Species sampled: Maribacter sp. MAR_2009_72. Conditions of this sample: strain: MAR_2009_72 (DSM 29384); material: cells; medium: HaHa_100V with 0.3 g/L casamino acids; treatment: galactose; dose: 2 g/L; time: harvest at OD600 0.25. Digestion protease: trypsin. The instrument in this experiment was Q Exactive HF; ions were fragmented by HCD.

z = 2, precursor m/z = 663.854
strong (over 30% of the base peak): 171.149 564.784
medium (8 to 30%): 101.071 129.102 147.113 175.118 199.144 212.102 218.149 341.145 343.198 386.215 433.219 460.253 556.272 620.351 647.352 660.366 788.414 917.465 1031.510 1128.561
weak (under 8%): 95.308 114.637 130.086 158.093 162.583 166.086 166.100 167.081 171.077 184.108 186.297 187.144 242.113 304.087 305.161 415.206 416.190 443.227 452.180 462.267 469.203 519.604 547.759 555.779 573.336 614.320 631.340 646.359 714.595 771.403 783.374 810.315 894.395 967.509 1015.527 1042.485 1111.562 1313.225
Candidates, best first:
- VVPNEQSLNQAK: 0.99
Modifications: none | Molecular formula: C56H95N17O20 | Calculated monoisotopic mass: 1325.6939 Da | Backbone bonds with an ion: 9 of 11 | Neutral mass: 1325.693 Da | Stretches of unproven order: E5-Q6, N9-Q10
Matched peaks: y(1) (147.113) | y(2) (218.149) | y(4) (460.253) | y(5) (573.336) | y(6) (660.366) | y(8) (917.465) | y(9) (1031.510) | y(10) (1128.561) | y(10)++ (564.784) | y(11)++ (614.320) | b(2) (199.144) | y(1)-H2O (129.102) | y(1)-NH3 (130.086) | y(4)-NH3 (443.227) | y(7)-NH3 (771.403) | y(10)-H2O++ (555.779) | y(10)-NH3++ (556.272) | a(2) (171.149) | internal PN-CO (184.108) | internal PN (212.102) | internal PNE (341.145) | internal PNEQ (469.203) | immonium Q (101.071)